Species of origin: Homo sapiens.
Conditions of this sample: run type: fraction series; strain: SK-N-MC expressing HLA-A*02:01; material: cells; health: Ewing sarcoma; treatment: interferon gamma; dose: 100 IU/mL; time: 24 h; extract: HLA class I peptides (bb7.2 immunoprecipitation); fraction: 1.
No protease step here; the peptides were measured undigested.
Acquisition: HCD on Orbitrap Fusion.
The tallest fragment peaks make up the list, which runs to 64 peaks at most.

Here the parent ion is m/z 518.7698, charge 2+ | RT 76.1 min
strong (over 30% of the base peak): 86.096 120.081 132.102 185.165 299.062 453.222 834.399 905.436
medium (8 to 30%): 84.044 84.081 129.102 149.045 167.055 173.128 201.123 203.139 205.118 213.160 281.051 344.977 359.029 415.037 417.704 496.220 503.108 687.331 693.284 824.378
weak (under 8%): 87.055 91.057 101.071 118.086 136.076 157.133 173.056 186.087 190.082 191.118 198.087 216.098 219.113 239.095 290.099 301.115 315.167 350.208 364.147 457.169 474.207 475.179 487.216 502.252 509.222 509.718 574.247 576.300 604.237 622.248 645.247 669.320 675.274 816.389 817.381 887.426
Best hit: VISSDGQFAL - secure, 99%
Modifications: none | Formula: C46H73N11O16 | Calculated mass: 1035.5237 Da | Intensity explained: 56% | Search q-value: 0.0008 | Protein match: Small ribosomal subunit protein RACK1 (RACK1, P63244) | Location: 70-79 | Species: Homo sapiens | Observed mass: 1035.525 Da | Order not fixed by the main ion series: V1-I2, S3-D5, G6-Q7
What each peak is: immonium L/I 86.096; immonium F 120.081; y_1 132.102; a_2 185.165; b_9 905.436; b_8 834.399; b_2 213.160; y_2 203.139; int IS-CO 173.128; b_7 687.331; immonium Q-NH3 84.044; y_8 824.378; int IS 201.123; int FA 219.113; b_8-H2O 816.389; y_3 350.208; b_9-H2O 887.426; int DGQ 301.115; immonium Q 101.071; int GQ 186.087; int DG 173.056; b_7-H2O 669.320; b_5 502.252; int FA-CO 191.118; int SSD 290.099